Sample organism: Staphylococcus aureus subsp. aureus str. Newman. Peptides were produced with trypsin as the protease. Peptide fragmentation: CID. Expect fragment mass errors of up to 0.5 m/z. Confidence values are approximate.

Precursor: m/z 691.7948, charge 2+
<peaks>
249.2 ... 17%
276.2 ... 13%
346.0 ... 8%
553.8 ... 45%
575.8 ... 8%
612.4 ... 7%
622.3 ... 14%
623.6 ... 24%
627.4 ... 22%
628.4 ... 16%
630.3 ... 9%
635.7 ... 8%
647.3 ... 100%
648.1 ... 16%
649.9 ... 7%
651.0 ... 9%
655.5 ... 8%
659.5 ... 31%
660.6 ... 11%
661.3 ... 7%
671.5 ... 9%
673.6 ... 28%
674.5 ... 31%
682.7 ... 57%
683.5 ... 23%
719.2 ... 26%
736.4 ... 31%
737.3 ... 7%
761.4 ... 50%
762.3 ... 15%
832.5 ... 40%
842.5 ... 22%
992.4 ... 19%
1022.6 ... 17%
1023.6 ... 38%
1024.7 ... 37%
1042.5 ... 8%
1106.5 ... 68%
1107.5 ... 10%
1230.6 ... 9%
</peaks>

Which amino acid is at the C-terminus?
Residue: lysine (K).

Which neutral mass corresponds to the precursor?
In daltons, 1381.575, from (m/z − 1.00728) × 2.

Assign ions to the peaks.
647.3 is y5; 761.4 is y6; 832.5 is y7; 992.4 is y8; 1106.5 is y9; 553.8 is y9²⁺; 622.3 is b5; 736.4 is b6; 630.3 is y5-NH3; 719.2 is b6-NH3; 249.2 is a2; 682.7 is precursor-H2O²⁺; 648.1 is y5 13C; 737.3 is b6 13C; 762.3 is y6 13C; 1107.5 is y9 13C

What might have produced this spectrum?
YINC(cam)ANPEC(cam)NK (99%)

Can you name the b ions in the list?
b5 and b6.

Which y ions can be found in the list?
y5, y6, y7, y8 and y9.

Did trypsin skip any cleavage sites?
Missed cleavages: none.

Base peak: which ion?
The ion observed at m/z 647.3 is y5. It represents the last 5 residues (PECNK), charge 1+.